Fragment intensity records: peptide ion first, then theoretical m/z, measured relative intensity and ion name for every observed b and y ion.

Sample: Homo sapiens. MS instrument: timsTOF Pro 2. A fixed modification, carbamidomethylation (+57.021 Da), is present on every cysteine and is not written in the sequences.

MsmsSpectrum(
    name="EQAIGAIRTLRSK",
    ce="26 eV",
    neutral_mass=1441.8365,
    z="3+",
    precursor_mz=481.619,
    ms2=[(390.246, 13.8, "y3"), (437.285, 19.7, "y7++"), (472.804, 49.0, "y8++"), (501.314, 74.5, "y9++"), (557.856, 53.6, "y10++"), (593.375, 100.0, "y11++"), (604.378, 14.2, "y5"), (657.404, 26.4, "y12++")]
)

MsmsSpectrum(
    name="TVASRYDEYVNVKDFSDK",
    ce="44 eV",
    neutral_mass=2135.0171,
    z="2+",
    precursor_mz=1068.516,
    ms2=[(262.140, 6.9, "y2"), (349.172, 98.5, "y3"), (496.240, 100.0, "y4"), (515.294, 44.3, "b5"), (611.267, 45.8, "y5"), (739.362, 61.8, "y6"), (793.384, 42.7, "b7"), (838.430, 38.2, "y7"), (922.427, 29.0, "b8"), (1184.558, 47.3, "b10"), (1397.670, 31.3, "b12"), (1525.765, 38.9, "b13")]
)

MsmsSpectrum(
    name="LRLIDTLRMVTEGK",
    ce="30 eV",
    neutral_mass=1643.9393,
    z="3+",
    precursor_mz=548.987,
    ms2=[(270.192, 5.0, "b2"), (333.177, 1.6, "y3"), (383.277, 7.0, "b3"), (413.263, 22.0, "b7++"), (434.225, 22.6, "y4"), (467.263, 11.5, "y8++"), (491.314, 13.3, "b8++"), (517.787, 20.9, "y9++"), (533.293, 7.2, "y5"), (606.368, 14.8, "b10++"), (611.388, 36.3, "b5"), (631.842, 9.6, "y11++"), (656.892, 14.2, "b11++"), (664.333, 7.8, "y6"), (688.384, 18.4, "y12++"), (712.435, 13.8, "b6"), (721.413, 100.0, "b12++"), (749.924, 26.1, "b13++"), (1034.566, 7.8, "y9"), (1149.593, 8.1, "y10")]
)

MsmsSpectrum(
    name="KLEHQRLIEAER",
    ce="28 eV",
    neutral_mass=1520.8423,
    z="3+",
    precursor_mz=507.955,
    ms2=[(375.199, 14.6, "y3"), (443.759, 100.0, "y7++"), (504.241, 33.3, "y4"), (507.788, 71.9, "y8++"), (508.288, 91.2, "b4"), (576.318, 40.4, "y9++"), (617.325, 46.2, "y5"), (636.346, 36.8, "b5"), (640.839, 68.4, "y10++"), (674.373, 26.9, "b11++"), (697.381, 41.5, "y11++"), (730.409, 74.9, "y6")]
)

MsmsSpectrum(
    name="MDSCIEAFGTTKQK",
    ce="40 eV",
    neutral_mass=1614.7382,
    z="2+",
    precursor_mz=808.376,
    ms2=[(275.171, 76.7, "y2"), (334.107, 76.7, "b3"), (403.266, 46.7, "y3"), (494.137, 48.5, "b4"), (504.314, 59.3, "y4"), (605.362, 100.0, "y5"), (607.221, 38.3, "b5"), (662.383, 89.8, "y6"), (736.264, 55.7, "b6"), (807.301, 40.1, "b7"), (809.452, 55.7, "y7"), (880.489, 7.2, "y8"), (954.370, 22.2, "b8"), (1009.531, 53.9, "y9"), (1011.391, 5.4, "b9"), (1122.615, 51.5, "y10"), (1369.678, 18.0, "y12"), (1469.640, 33.5, "b13"), (1484.705, 31.7, "y13")]
)

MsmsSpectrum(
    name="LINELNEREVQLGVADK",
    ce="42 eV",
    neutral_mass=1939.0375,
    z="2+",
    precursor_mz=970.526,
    ms2=[(333.177, 71.8, "y3"), (432.245, 77.1, "y4"), (489.267, 69.5, "y5"), (602.351, 100.0, "y6"), (982.532, 16.0, "b8"), (1338.701, 65.6, "b11"), (1607.875, 69.5, "b14")]
)

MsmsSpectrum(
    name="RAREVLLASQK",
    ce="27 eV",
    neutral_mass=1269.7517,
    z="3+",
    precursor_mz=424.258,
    ms2=[(257.148, 52.0, "b4++"), (275.171, 36.2, "y2"), (306.682, 69.3, "b5++"), (362.203, 66.2, "y3"), (363.224, 46.9, "b6++"), (419.767, 31.9, "b7++"), (433.241, 24.8, "y4"), (444.263, 55.5, "y8++"), (455.285, 90.5, "b8++"), (498.801, 27.6, "b9++"), (546.325, 23.6, "y5"), (562.830, 100.0, "b10++"), (612.358, 37.8, "b5"), (758.477, 21.3, "y7"), (838.526, 24.8, "b7")]
)

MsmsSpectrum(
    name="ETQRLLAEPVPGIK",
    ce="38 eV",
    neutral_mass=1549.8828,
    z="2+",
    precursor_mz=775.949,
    ms2=[(260.197, 14.0, "y2"), (414.271, 100.0, "y4"), (513.340, 10.2, "y5"), (515.257, 3.5, "b4"), (610.392, 23.8, "y6"), (628.341, 6.1, "b5"), (739.435, 8.4, "y7"), (741.425, 9.6, "b6"), (810.472, 8.8, "y8"), (812.462, 8.4, "b7"), (941.505, 12.6, "b8"), (1036.640, 16.7, "y10"), (1137.626, 38.1, "b10"), (1291.700, 4.1, "b12"), (1404.785, 7.9, "b13")]
)